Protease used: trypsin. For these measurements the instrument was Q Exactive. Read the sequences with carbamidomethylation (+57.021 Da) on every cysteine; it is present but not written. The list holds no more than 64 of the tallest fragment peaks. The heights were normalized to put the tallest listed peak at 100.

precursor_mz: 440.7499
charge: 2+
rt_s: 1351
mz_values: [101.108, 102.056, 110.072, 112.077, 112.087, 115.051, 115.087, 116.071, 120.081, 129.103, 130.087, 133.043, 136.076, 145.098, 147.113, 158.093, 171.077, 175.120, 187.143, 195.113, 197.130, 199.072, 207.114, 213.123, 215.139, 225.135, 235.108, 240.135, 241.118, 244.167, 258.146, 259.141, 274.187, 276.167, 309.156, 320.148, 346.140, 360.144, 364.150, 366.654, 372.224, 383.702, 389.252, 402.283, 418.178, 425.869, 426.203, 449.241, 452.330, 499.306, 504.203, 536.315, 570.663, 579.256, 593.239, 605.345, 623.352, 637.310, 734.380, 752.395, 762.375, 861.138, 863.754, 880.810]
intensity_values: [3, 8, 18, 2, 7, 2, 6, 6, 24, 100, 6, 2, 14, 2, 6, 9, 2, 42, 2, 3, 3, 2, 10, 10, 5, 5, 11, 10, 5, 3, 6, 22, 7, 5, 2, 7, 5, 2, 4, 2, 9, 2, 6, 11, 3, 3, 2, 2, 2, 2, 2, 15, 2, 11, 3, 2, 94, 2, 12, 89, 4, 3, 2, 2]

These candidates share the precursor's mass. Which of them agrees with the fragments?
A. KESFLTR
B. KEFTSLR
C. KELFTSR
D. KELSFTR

It is A, KESFLTR. Count of matched b and y ions: 7 for A, 4 for B, 4 for C and 5 for D.

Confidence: high, 99%
Peaks accounted for:
a1	101.108
immonium E	102.056
immonium R-NH3	112.087
immonium F	120.081
y1-NH3	158.093
y1	175.120
int(LT-CO)	187.143
int(LT-H2O)	197.130
int(SF-CO)	207.114
int(LT)	215.139
int(SF)	235.108
b2-H2O	240.135
b2-NH3	241.118
b2	258.146
y2-NH3	259.141
y2	276.167
int(ESF-H2O)	346.140
int(ESF)	364.150
y3-NH3	372.224
y3	389.252
int(SFLT)	449.241
y4	536.315
y5-H2O	605.345
y5	623.352
y6-H2O	734.380
y6	752.395